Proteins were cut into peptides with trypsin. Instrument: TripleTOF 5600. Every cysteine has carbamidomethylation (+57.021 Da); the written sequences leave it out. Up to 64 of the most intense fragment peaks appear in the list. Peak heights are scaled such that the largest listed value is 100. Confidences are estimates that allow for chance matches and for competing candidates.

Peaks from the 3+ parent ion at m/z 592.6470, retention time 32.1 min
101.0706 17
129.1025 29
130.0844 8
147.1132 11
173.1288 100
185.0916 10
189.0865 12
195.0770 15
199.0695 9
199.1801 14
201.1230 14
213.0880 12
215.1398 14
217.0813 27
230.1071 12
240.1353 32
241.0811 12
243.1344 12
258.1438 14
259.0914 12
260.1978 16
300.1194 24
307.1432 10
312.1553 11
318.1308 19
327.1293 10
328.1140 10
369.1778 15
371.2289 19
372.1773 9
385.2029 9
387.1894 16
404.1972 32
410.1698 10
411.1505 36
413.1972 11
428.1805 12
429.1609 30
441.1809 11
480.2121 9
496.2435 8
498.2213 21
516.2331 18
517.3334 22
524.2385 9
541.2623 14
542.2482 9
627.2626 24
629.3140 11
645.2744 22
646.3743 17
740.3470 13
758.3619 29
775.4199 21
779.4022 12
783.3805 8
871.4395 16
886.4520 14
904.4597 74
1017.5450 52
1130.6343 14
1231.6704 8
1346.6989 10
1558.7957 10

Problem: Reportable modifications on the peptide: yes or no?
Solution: Modifications to report: none.

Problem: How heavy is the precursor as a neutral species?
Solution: 1774.919 Da, from (m/z − 1.00728) × 3.

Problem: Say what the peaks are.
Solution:
- y1 +K, 147.1132
- y2 +I, 260.1978
- y4 +KE, 517.3334
- y5 +E, 646.3743
- y6 +E, 775.4199
- y7 +E, 904.4597
- y8 +I, 1017.5450
- y9 +L, 1130.6343
- y10 +T, 1231.6704
- y11 +D, 1346.6989
- b2 +SL, 201.1230
- y1-18, 129.1025
- y1-17, 130.0844
- y3-18, 371.2289
- y7-18, 886.4520
- y13-17, 1558.7957
- y13-18^2, 779.4022
- b3-17, 312.1553
- b4-17, 413.1972
- a2, 173.1288
- internal TDT-18, 300.1194
- internal TDT, 318.1308
- internal EEK-18, 369.1778
- internal IEE, 372.1773
- internal EEK, 387.1894
- internal EEEK, 516.2331
- imm. Q, 101.0706

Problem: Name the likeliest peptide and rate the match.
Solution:
- SLQTDTLIEEEKEIK - confident

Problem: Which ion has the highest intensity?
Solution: At m/z 173.1288: a2, corresponding to the first 2 residues (SL), charge 1+, minus CO.

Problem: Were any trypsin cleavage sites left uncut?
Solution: Yes; the enzyme missed 1, after K12.

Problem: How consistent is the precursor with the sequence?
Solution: Against the calculated m/z of 592.6473, the error is -0.5 ppm.